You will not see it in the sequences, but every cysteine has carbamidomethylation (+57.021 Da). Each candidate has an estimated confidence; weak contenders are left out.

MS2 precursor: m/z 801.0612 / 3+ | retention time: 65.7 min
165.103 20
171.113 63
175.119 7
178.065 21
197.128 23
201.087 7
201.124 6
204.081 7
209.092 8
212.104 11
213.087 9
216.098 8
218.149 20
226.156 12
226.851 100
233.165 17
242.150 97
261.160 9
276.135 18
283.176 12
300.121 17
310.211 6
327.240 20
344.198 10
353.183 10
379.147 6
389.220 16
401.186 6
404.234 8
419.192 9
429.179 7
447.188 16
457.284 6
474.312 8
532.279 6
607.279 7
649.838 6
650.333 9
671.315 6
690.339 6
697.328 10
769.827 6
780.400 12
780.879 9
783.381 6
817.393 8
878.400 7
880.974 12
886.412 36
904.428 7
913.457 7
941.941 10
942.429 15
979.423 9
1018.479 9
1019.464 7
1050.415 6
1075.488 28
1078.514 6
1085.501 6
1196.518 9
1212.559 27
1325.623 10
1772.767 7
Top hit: LGALFQPDSFIHGNSGAGNNWAK
Confidence: confident
Lower-ranked matches: none
Mods: none
Theoretical neutral mass: 2400.1611 Da
Cleavages seen: 11 of 22
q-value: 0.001
Source protein: Tubulin beta chain (TUBB1, F6Q666)
Species: Equus caballus
Peak labels: b2 = 171.113; y2-NH3 = 201.124; SGA internal = 216.098; y2 = 218.149; b3 = 242.150; PDS internal = 300.121; LFQ internal = 389.220; y3 = 404.234; PDSF internal = 447.188; PDSFIH internal = 697.328; y8 = 817.393; y17 2+ = 886.412; y9 = 904.428; y18-NH3 2+ = 941.941; y10 = 1018.479; y11 = 1075.488; y12 = 1212.559; y13 = 1325.623

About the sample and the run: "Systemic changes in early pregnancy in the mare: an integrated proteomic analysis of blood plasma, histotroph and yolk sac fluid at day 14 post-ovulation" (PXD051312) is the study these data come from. The material is from Equus caballus. The proteins had been digested by trypsin. Method used for fragmentation: HCD.